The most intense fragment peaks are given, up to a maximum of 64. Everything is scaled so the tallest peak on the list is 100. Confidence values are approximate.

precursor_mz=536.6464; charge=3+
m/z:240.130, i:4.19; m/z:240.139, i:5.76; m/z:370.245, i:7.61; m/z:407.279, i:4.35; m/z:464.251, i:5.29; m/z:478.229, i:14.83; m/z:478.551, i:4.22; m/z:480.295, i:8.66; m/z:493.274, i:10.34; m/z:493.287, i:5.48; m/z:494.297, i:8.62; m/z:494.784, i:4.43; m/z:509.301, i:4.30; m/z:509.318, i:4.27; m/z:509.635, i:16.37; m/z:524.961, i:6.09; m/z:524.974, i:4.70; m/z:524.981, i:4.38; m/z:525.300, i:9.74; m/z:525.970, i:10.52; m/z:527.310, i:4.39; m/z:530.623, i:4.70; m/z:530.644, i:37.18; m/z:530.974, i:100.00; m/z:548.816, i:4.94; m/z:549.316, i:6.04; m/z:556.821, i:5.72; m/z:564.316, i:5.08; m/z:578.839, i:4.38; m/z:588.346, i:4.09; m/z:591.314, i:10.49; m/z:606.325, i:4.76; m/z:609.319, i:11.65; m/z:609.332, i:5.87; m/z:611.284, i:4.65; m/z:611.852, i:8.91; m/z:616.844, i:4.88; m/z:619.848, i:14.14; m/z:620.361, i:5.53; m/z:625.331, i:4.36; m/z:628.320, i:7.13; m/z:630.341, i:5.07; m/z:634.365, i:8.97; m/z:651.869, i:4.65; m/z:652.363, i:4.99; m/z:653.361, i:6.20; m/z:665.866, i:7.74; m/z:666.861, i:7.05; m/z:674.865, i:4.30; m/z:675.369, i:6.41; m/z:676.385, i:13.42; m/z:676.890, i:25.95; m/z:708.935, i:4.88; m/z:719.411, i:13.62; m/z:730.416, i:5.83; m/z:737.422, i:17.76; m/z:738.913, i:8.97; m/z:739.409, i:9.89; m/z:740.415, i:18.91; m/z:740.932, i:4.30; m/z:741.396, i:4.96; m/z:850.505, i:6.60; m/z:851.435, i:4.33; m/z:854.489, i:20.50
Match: QKLQM[Oxidation]ILKDYAKL
Reliability: 99%
Molecular formula: C73H126N18O20S
Monoisotopic mass: 1606.9116 Da
Share of listed intensity explained: 61%
Backbone bonds with an ion: 8 of 12
From protein: Peroxisomal multifunctional enzyme type 2 (Hsd17b4, P51660)
Residues: 723-735
Organism: Mus musculus
Stretches of unproven order: Q1-K2, Q4-I6, Y10-A11
Peak assignments: b2-NH3 240.130, b3 370.245, int KDYA 478.229, b4-H2O 480.295, y4 494.297, prec-H2O+++ 530.644, prec-NH3+++ 530.974, b9-H2O++ 548.816, b9-H2O++ iso1 549.316, y5-H2O 591.314, y5 609.319, y10++ 619.848, b5-NH3 628.320, b10-H2O++ 630.341, b11-H2O++ 665.866, b11++ 674.865, b11++ iso1 675.369, y11++ 676.385, y6-H2O 719.411, b12-NH3++ 730.416, y6 737.422, b12++ 738.913, b12++ iso1 739.409, b6-H2O 740.415, b6-NH3 741.396, y7 850.505, b7-NH3 854.489

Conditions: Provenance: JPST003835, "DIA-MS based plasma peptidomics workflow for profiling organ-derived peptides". Species sampled: Mus musculus. Recorded for this sample: material: liver; extract: endogenous peptide extract. These peptides were analyzed without prior protease digestion. Instrument of acquisition: timsTOF HT.